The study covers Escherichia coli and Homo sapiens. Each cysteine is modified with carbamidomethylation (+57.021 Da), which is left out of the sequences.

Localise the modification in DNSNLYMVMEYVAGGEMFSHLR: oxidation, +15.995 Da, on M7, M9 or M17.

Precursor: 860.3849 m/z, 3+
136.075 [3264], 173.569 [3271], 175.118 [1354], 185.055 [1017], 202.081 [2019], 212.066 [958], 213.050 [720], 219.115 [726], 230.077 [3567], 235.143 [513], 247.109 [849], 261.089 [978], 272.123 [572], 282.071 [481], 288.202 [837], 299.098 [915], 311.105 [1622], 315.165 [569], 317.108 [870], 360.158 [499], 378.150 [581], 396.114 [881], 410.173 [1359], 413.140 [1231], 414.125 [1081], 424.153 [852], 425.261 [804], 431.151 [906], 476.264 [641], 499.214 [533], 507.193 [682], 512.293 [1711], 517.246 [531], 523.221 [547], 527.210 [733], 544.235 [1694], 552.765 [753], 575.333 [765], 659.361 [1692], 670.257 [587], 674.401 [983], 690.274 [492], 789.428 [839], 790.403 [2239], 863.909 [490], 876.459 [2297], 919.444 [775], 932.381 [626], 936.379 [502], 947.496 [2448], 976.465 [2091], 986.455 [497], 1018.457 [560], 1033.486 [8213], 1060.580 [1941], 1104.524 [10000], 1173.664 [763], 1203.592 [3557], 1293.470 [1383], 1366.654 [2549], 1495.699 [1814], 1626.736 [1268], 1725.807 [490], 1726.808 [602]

y14 at 1626.736 and y15 at 1725.807 can be explained by M7 but not by M9. Evidence: y9 at 1033.486, y10 at 1104.524 and y11 at 1203.592. Fits M7. Does not fit M17. Answer: M7 (DNSNLYM(+15.99)VMEYVAGGEMFSHLR).

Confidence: 0.95
Peak identities: [(136.075, "immonium Y"), (175.118, "y1"), (202.081, "a2"), (212.066, "b2-H2O"), (213.050, "b2-NH3"), (219.115, "internal M(+15.99)V-CO"), (230.077, "b2"), (247.109, "internal M(+15.99)V"), (261.089, "internal ME"), (288.202, "y2"), (299.098, "b3-H2O"), (311.105, "internal YM(+15.99)"), (315.165, "internal SNL"), (317.108, "b3"), (360.158, "internal VME"), (378.150, "internal M(+15.99)VM"), (410.173, "internal YM(+15.99)V"), (413.140, "b4-H2O"), (414.125, "b4-NH3"), (424.153, "internal MEY"), (425.261, "y3"), (431.151, "b4"), (507.193, "internal M(+15.99)VME"), (512.293, "y4"), (517.246, "y9++"), (523.221, "internal VMEY"), (527.210, "b5-NH3"), (544.235, "b5"), (552.765, "y10++"), (659.361, "y5"), (690.274, "b6-NH3"), (790.403, "y6"), (919.444, "y7"), (936.379, "b8-NH3"), (976.465, "y8"), (986.455, "y17-CH4SO++"), (1018.457, "y17++"), (1033.486, "y9"), (1104.524, "y10"), (1203.592, "y11"), (1366.654, "y12"), (1495.699, "y13"), (1626.736, "y14"), (1725.807, "y15"), (1726.808, "y15 isotope")]